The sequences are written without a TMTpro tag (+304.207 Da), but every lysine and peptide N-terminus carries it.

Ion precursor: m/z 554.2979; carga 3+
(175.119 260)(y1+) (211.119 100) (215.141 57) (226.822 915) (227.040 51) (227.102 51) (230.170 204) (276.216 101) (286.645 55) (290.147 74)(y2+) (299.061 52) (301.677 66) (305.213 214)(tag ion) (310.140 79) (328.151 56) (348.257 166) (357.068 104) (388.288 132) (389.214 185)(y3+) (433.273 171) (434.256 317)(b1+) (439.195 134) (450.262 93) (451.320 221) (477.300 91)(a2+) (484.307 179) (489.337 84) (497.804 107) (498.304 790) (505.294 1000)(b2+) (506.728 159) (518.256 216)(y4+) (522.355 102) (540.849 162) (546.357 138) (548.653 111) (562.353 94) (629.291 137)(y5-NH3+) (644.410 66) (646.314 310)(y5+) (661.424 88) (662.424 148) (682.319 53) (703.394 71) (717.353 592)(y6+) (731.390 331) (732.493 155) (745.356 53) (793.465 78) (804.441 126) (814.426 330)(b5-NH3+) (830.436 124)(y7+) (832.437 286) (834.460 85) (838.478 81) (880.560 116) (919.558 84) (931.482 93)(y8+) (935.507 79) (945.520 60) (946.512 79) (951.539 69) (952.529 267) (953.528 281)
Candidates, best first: {"EAPQTLAQEVDR": "99%"}
Chemical formula: C64[13C]7H118N18[15N]2O25; Monoisotopic mass: 1659.8753 Da; Error: -2.0 ppm; Share of listed intensity explained: 35%; Bonds covered: 10 of 11; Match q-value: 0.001

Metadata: The proteins underwent trypsin digestion. Instrument | Orbitrap Fusion Lumos.